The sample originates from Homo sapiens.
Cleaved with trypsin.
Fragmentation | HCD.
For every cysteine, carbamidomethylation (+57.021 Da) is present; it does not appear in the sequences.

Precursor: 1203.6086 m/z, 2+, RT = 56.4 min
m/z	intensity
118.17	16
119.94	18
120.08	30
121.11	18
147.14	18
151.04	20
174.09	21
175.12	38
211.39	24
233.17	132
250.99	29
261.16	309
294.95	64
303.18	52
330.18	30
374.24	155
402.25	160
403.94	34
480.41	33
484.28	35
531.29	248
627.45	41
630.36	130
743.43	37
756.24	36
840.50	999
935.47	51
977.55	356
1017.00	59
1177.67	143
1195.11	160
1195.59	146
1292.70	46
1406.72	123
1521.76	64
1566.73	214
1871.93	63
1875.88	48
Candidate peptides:
  LFLYSFNDNN[Deamidated]SIHPLVEVQR	98%
Modified residues: deamidation on N10
Theoretical neutral mass: 2405.2016 Da
Precursor error: +0.5 ppm
Matched intensity: 80%
Protein match: Diphthine methyltransferase (DPH7, Q9BTV6)
Residues: 66-85
Measured neutral mass: 2405.203 Da
Order not shown by the fragments: L1-F2, S5-N7, D8-N9, S11-I12, P14-L15
Fragment matches:
840.50	y7+
977.55	y8+
261.16	b2+
531.29	y4+
1566.73	b13+
402.25	y3+
1195.11	prec-NH3++
374.24	b3+
1177.67	y10+
233.17	a2+
630.36	y5+
1521.76	y13+
1017.00	y17++
303.18	y2+
935.47	y16++
1292.70	y11+
175.12	y1+
120.08	Imm-F